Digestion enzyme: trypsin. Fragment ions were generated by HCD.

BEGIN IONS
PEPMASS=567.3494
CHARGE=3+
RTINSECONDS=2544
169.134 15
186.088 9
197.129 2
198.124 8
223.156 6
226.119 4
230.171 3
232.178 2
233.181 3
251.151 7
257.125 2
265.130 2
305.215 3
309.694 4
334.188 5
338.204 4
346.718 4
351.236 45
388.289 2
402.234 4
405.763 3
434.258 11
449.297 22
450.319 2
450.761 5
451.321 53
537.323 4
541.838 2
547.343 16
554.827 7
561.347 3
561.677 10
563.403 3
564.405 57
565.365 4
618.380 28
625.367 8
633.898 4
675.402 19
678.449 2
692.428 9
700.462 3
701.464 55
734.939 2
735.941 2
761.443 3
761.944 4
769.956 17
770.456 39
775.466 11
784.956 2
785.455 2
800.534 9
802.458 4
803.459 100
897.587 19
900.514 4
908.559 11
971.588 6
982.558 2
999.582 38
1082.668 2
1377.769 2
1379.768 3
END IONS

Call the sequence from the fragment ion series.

The precursor ion (m/z 567.3494, charge 3+) has a neutral mass of 1699.026 Da.

y ladder from the C-terminus, baseline water + proton = 19.018:
y1 451.321: +432.303 = K(+304.21)
y2 564.405: +113.084 = L/I
y3 701.464: +137.059 = H
y4 800.534: +99.070 = V
y5 897.587: +97.053 = P
y7 1082.668: +185.081 = a gap that fits A + N, or G + Q (order open)
Delta (MH+ - last y): 617.37 = a stretch of undetermined residues

Series: b; read from: N-terminus; start: a proton (1.007):
b1 434.258: +433.251 = E with the terminal +304.21
b2 547.343: +113.085 = L/I
b3 618.380: +71.037 = A
b4 675.402: +57.022 = G
b5 803.459: +128.057 = Q
b6 900.514: +97.055 = P
b7 999.582: +99.068 = V
From the last b ion to the whole peptide (MH+, less water): 682.44 = a stretch of undetermined residues

The matched peptide reads (tmtpro)-ELAGQPVHLK(tmtpro) and has a calculated mass of 1699.028 Da. The masses do not tell L from I, so that choice is not read from the ladders.

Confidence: near certain, 99%
Peak assignments: 169.134 [internal PV-CO], 186.088 [internal GQ], 197.129 [internal PV], 198.124 [internal QP-CO], 223.156 [internal HL-CO], 226.119 [internal QP], 251.151 [internal HL], 257.125 [internal AGQ], 305.215 [intact tag], 334.188 [internal PVH], 351.236 [y3(2+)], 434.258 [b1], 449.297 [y5(2+)], 451.321 [y1], 541.838 [y7(2+)], 547.343 [b2], 561.347 [precursor-H2O(3+)], 561.677 [precursor-NH3(3+)], 564.405 [y2], 618.380 [b3], 625.367 [b9(2+)], 633.898 [y9(2+)], 675.402 [b4], 701.464 [y3], 775.466 [a5], 785.455 [b5-H2O], 800.534 [y4], 803.459 [b5], 897.587 [y5], 900.514 [b6], 971.588 [a7], 982.558 [b7-NH3], 999.582 [b7], 1082.668 [y7]